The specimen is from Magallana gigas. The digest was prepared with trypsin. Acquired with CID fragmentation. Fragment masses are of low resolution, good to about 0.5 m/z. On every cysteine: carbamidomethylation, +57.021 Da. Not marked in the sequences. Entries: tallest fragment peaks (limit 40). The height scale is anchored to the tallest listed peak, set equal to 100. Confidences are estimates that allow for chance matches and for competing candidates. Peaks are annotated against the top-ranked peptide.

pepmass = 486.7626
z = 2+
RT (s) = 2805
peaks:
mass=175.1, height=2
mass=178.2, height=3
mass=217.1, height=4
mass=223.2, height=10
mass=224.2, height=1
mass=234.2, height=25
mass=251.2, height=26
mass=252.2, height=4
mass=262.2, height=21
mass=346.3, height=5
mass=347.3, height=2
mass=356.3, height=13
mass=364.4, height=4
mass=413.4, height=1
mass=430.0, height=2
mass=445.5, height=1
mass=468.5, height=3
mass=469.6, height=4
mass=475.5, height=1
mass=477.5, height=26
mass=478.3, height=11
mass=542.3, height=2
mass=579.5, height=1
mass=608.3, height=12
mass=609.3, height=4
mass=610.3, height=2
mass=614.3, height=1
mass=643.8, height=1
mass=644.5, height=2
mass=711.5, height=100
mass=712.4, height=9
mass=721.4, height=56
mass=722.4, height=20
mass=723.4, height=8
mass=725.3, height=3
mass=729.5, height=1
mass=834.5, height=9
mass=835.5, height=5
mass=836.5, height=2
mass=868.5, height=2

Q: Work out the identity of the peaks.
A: 234.2 = a(2); 262.2 = b(2); 356.3 = y(7)²⁺; 477.5 = prec-H2O²⁺; 542.3 = b(5)-NH3; 711.5 = y(7); 712.4 = y(7) isotope

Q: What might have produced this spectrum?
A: NFPAEVAPK
Estimated probability: 95%

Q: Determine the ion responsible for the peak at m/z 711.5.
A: The peak at m/z 711.5 is y(7): the last 7 residues (PAEVAPK), charge 1+.